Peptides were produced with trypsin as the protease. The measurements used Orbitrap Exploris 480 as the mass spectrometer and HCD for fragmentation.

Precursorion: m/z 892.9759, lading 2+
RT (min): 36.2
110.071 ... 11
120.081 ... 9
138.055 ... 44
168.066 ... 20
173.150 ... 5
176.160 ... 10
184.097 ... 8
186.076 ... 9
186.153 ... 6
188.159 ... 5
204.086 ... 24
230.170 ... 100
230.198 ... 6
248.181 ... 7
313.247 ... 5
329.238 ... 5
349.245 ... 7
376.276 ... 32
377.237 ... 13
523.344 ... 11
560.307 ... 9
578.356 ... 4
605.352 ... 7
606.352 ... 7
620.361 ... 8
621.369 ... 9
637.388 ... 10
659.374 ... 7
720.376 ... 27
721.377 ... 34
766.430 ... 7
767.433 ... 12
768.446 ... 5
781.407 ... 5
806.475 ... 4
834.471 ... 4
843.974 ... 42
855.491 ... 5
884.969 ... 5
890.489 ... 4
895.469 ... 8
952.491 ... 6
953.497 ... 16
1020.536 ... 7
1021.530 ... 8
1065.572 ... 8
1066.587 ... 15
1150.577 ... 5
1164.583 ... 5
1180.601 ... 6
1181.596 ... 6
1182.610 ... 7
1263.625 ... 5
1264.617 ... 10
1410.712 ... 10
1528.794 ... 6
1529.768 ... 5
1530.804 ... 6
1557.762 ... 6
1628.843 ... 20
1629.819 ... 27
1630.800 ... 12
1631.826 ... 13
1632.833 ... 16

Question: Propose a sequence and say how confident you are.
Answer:
1. [TMT6plex]-FK[Succinyl]DLGEENFK[TMT6plex] 0.90

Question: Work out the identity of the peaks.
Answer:
- cleaved tag, 230.170
- y1, 376.276
- b3, 720.376
- b1, 377.237
- y2, 523.344
- y3, 637.388
- imm F, 120.081
- y3-NH3, 620.361
- y7, 1065.572
- y5, 895.469
- y4, 766.430
- a1, 349.245
- y8+2i, 1182.610
- b2, 605.352
- y8+i, 1181.596
- y6, 952.491
- y8, 1180.601
- b5, 890.489